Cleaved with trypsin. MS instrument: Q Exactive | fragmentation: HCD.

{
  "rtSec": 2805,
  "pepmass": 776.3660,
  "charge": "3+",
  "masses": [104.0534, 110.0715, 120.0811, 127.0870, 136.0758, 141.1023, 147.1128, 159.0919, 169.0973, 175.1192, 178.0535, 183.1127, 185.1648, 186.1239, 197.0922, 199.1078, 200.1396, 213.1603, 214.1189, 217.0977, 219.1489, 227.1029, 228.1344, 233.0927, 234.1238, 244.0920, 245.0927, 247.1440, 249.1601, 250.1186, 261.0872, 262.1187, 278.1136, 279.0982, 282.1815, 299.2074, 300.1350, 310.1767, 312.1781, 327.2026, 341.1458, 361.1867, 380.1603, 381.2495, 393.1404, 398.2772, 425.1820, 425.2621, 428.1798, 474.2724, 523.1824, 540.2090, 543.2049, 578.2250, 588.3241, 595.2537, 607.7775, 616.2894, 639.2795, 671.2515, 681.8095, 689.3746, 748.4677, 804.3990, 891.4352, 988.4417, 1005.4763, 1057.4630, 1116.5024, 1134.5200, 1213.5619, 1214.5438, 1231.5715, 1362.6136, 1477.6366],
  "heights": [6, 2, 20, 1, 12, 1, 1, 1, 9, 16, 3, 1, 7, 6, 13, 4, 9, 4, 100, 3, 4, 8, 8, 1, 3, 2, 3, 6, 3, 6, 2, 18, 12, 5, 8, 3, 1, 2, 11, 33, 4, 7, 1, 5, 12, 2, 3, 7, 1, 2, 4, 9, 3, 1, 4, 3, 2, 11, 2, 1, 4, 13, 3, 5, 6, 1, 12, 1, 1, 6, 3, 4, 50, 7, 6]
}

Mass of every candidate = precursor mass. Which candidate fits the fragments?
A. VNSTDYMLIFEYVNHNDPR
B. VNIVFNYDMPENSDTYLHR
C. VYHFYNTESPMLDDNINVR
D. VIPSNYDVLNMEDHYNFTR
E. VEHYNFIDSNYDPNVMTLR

B; VNIVFNYDMPENSDTYLHR.

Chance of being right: 99%
Annotated peaks: 104.0534 imm(M), 110.0715 imm(H), 120.0811 imm(F), 136.0758 imm(Y), 175.1192 y1, 185.1648 IV-CO internal, 186.1239 a2, 197.0922 b2-NH3, 199.1078 PE-CO internal, 200.1396 NI-CO internal, 213.1603 IV internal, 214.1189 b2, 219.1489 VF-CO internal, 227.1029 PE internal, 228.1344 NI internal, 234.1238 FN-CO internal, 244.0920 EN internal, 247.1440 VF internal, 250.1186 NY-CO internal, 262.1187 FN internal, 278.1136 NY internal, 279.0982 YD internal, 299.2074 a3, 310.1767 b3-NH3, 312.1781 y2, 327.2026 b3, 341.1458 PEN internal, 361.1867 VFN internal, 393.1404 NYD internal, 425.1820 FNY internal, 425.2621 y3, 428.1798 PENS internal, 474.2724 NIVF internal, 540.2090 FNYD internal, 543.2049 PENSD internal, 588.3241 y4, 607.7775 y10-NH3 2+, 616.2894 y10 2+, 681.8095 y11 2+, 689.3746 y5, 804.3990 y6, 891.4352 y7, 988.4417 y8-NH3, 1005.4763 y8, 1116.5024 y9-H2O, 1134.5200 y9, 1213.5619 y10-H2O, 1214.5438 y10-NH3, 1231.5715 y10, 1362.6136 y11, 1477.6366 y12